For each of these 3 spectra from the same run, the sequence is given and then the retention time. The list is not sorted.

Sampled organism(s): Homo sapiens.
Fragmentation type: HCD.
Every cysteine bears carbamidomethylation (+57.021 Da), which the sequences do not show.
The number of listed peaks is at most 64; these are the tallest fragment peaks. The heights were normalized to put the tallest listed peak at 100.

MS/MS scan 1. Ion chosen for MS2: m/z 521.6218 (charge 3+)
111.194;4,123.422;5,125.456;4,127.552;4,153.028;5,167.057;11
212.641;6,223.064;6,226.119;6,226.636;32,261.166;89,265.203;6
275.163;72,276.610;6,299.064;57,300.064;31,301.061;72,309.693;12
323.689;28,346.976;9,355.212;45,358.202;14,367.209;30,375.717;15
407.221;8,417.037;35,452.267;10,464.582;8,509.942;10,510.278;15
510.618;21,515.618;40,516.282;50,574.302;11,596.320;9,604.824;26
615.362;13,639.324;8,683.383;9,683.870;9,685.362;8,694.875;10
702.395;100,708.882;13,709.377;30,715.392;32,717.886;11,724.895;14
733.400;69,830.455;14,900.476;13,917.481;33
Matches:
#1 PTRPPPSQSSRPQK	99%
Assigned peaks:
615.362	y5
702.395	y6
830.455	y7
917.481	y8
604.824	y11²⁺
355.212	b3
452.267	b4
226.636	b4²⁺
275.163	b5²⁺
323.689	b6²⁺
733.400	b7
367.209	b7²⁺
596.320	b11²⁺
708.882	b13²⁺
685.362	y6-NH3
407.221	y7-NH3²⁺
724.895	y13-NH3²⁺
715.392	b7-H2O
358.202	b7-H2O²⁺
515.618	precursor-H2O³⁺
226.119	internal PQ
Recorded at 20.3 min

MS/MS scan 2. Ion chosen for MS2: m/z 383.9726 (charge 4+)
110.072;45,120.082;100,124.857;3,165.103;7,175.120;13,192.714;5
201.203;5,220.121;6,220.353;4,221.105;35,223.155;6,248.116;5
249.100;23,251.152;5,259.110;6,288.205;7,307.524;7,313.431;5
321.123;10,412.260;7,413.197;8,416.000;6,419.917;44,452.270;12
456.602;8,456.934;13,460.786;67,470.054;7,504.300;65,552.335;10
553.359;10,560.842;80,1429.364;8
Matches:
#1 FQHLSPNRHKIR	99%
Assigned peaks:
175.120	y1
288.205	y2
553.359	y4
412.260	y6²⁺
460.786	y7²⁺
307.524	y7³⁺
504.300	y8²⁺
560.842	y9²⁺
419.917	y10³⁺
413.197	b3
452.270	y7-NH3²⁺
552.335	y9-NH3²⁺
259.110	b2-NH3
223.155	internal HL-CO
251.152	internal HL
110.072	immonium H
120.082	immonium F
Recorded at 22.4 min

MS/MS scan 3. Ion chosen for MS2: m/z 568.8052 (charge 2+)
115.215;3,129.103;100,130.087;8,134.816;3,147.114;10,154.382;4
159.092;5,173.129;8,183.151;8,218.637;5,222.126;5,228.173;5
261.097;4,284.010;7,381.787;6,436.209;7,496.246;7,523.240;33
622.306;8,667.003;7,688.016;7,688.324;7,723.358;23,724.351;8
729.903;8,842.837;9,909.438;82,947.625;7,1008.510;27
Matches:
#1 KVWTVSSSDK	99%
Assigned peaks:
147.114	y1
436.209	y4
523.240	y5
622.306	y6
723.358	y7
909.438	y8
1008.510	y9
228.173	b2
129.103	y1-H2O
130.087	y1-NH3
496.246	y9-NH3²⁺
159.092	immonium W
Recorded at 25.5 min